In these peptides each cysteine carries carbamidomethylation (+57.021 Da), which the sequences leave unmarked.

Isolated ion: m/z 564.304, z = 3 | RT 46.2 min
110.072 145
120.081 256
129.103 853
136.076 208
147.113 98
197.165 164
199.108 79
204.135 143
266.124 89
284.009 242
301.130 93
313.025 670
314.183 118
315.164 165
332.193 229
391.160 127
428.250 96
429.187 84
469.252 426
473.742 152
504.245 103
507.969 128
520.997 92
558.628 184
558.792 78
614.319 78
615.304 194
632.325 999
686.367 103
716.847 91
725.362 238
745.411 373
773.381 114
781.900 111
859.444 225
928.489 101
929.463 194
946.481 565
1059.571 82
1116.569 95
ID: KIADFGLSNLYHQGK (confidence 0.99)
Modified residues: none
Molecular formula: C77H119N21O22
Bond coverage: 12 of 14
Species: Homo sapiens
Neutral mass: 1689.890 Da
Order taken from the database: A3-D4, G6-L7
Peak assignments: 110.072 -> immonium H, 120.081 -> immonium F, 129.103 -> y1-H2O, 136.076 -> immonium Y, 147.113 -> y1, 204.135 -> y2, 266.124 -> int. HQ, 301.130 -> int. YH, 314.183 -> y3-H2O, 315.164 -> y3-NH3, 332.193 -> y3, 391.160 -> int. ADFG, 428.250 -> b4, 429.187 -> int. YHQ, 469.252 -> y4, 473.742 -> y8++, 558.628 -> prec-NH3+++, 558.792 -> y10++, 614.319 -> b6-H2O, 615.304 -> b6-NH3, 632.325 -> y5, 716.847 -> y13-NH3++, 725.362 -> y13++, 745.411 -> b7, 773.381 -> y14-NH3++, 781.900 -> y14++, 859.444 -> y7, 928.489 -> b9-H2O, 929.463 -> b9-NH3, 946.481 -> b9, 1059.571 -> b10, 1116.569 -> y10

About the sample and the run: The sample comes from Homo sapiens. Fragmentation mode: HCD.